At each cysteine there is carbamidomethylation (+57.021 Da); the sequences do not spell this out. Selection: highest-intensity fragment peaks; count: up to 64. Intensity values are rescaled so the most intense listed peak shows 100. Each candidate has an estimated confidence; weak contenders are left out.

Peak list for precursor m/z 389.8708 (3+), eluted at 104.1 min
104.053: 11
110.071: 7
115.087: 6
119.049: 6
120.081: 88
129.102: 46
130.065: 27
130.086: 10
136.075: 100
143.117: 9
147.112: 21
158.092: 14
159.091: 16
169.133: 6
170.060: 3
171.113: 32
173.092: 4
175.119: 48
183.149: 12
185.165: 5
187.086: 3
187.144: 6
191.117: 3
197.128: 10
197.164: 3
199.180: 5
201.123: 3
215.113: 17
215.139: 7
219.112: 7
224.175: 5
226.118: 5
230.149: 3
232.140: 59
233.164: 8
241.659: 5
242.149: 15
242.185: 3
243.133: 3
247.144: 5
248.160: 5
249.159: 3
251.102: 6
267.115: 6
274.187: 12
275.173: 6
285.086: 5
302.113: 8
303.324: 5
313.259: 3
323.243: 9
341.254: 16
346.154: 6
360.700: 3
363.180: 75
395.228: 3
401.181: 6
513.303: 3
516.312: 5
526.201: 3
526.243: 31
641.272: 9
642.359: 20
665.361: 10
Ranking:
#1 KLVWDYMGR, probability 99%
PTMs: none
Molecular formula: C54H82N14O13S
Monoisotopic mass: 1166.5906 Da
Precursor error: -0.1 ppm
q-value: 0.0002
Annotated peaks: Y immonium = 136.075 | y(3) = 363.180 | y(2) = 232.140 | y(1) = 175.119 | y(4) = 526.243 | b(5) = 642.359 | y(2)-NH3 = 215.113 | W immonium = 159.091 | b(3) = 341.254 | y(1)-NH3 = 158.092 | M immonium = 104.053 | b(3)-H2O = 323.243 | y(5) = 641.272 | int(WD) = 302.113 | int(VWD) = 401.181 | y(3)-NH3 = 346.154 | b(2)-H2O = 224.175 | a(3) = 313.259 | b(2) = 242.185

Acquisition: Proteins extracted in Laemmli buffer with DTT, sonication, 95 °C, then urea; SDS-PAGE in-gel tryptic digest; label-free nanoLC-MS/MS on C18 with Q Exactive HF, data-dependent top-20 HCD; X!Tandem search against metagenomes. Proteins were cut into peptides with trypsin.